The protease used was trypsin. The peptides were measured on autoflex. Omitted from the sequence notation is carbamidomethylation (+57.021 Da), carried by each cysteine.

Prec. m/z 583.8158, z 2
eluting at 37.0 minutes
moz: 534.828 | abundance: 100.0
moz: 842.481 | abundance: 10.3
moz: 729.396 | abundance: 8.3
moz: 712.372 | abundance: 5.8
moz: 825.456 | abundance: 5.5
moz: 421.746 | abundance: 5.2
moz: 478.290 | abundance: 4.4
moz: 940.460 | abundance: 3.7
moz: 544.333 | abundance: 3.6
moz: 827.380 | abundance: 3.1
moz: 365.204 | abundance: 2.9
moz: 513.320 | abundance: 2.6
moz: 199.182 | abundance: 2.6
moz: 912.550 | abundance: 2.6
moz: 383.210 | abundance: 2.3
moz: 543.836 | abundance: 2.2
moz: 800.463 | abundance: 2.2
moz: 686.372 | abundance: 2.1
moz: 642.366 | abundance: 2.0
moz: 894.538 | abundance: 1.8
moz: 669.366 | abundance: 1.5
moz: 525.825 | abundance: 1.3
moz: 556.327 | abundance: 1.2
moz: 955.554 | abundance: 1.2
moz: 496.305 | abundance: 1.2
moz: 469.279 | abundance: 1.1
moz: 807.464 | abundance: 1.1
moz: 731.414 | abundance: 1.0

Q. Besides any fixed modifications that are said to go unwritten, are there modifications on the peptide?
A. Yes - phosphorylation on S7.

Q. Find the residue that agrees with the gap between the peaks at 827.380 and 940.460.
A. The gap equals 113.080 and corresponds to leucine or isoleucine (L/I), which has a residue mass of 113.084.

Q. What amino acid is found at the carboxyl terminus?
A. Arginine, symbol R.

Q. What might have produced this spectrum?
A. ILLSELS[Phospho]RR
ID confidence: 0.95

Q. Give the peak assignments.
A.
| m/z | ion |
|---|---|
| 199.182 | a2 |
| 365.204 | y6-H3PO4++ |
| 421.746 | y7-H3PO4++ |
| 478.290 | y8-H3PO4++ |
| 513.320 | y4-H3PO4 |
| 534.828 | prec-H3PO4++ |
| 556.327 | b5 |
| 642.366 | y5-H3PO4 |
| 729.396 | y6-H3PO4 |
| 827.380 | y6 |
| 842.481 | y7-H3PO4 |
| 894.538 | b8-H3PO4 |
| 940.460 | y7 |
| 955.554 | y8-H3PO4 |

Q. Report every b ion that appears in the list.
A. b5.

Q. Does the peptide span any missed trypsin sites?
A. Count: 1. Location: after R8.

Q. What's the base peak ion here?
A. The ion prec-H3PO4++ gives the peak at m/z 534.828; it corresponds to the whole peptide after loss of phosphoric acid.

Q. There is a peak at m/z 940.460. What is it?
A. For m/z 940.460, the assignment is y7: the last 7 residues (LSELSRR), charge 1+.